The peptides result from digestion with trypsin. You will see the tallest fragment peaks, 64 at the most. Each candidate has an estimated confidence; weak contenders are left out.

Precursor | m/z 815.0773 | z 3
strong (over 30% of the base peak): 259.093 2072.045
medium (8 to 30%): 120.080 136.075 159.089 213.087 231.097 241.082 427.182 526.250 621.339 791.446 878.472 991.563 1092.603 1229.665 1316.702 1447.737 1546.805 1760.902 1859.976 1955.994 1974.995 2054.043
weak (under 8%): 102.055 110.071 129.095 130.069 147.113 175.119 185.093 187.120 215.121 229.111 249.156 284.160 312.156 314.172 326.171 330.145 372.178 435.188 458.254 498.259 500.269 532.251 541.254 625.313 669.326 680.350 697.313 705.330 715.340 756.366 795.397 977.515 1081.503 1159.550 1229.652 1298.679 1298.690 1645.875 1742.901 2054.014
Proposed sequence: EEIPDVDVVMSHTISGIGFIER
Conf.: 99%
Other possibilities: none
Molecular formula: C107H171N27O36S; Explained intensity: 77%; Cleavages seen: 16 of 21; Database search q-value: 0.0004; Order not fixed by the main ion series: G16-I17, G18-E21
Peak labels: a1 (102.06), imm. H (110.07), imm. F (120.08), y1 (175.12), int. PD-CO (185.09), int. PD (213.09), a2 (231.10), b2-H2O (241.08), b2 (259.09), int. PDV (312.16), int. VDV (314.17), int. IPD (326.17), b3 (372.18), int. PDVD (427.18), int. PDVDV (526.25), y5 (621.34), y7 (791.45), y8 (878.47), y9 (991.56), y10 (1092.60), y11 (1229.67), y12-H2O (1298.69), y12 (1316.70), y13 (1447.74), y14 (1546.81), y15 (1645.88), y16-H2O (1742.90), y16 (1760.90), y17 (1859.98), y18 (1975.00), y19-H2O (2054.04), y19 (2072.05)